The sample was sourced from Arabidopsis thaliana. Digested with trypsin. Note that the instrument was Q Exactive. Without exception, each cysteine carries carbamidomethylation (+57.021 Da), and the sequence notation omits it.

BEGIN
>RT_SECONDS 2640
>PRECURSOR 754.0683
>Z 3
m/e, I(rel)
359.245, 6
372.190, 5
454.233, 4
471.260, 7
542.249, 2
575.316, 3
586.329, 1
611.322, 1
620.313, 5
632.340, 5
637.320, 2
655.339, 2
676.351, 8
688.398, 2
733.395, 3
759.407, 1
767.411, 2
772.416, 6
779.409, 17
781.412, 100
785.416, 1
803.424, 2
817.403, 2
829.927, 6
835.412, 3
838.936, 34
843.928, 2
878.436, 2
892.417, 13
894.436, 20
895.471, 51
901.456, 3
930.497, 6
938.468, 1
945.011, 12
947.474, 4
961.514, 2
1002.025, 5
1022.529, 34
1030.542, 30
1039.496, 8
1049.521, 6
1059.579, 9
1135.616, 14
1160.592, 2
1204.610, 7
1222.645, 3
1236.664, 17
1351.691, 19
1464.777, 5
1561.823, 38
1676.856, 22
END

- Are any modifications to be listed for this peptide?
  None.

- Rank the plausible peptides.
  SLGNVIDPLDTIKDFGTDALR
Estimated confidence: very strong

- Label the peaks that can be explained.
  - 359.25: y3
- 575.32: y5
- 632.34: y6
- 779.41: y7
- 894.44: y8
- 1022.53: y9
- 1135.62: y10
- 1236.66: y11
- 1351.69: y12
- 676.35: y12^2
- 1464.78: y13
- 1561.82: y14
- 781.41: y14^2
- 1676.86: y15
- 838.94: y15^2
- 895.47: y16^2
- 945.01: y17^2
- 1002.03: y18^2
- 1030.54: y19^2
- 372.19: b4
- 471.26: b5
- 772.42: y14-H2O^2
- 829.93: y15-H2O^2
- 454.23: b5-NH3

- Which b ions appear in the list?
  b4 and b5.

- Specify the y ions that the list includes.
  y3, y5, y6, y7, y8, y9, y10, y11, y12, y13, y14, y15, y16, y17, y18 and y19.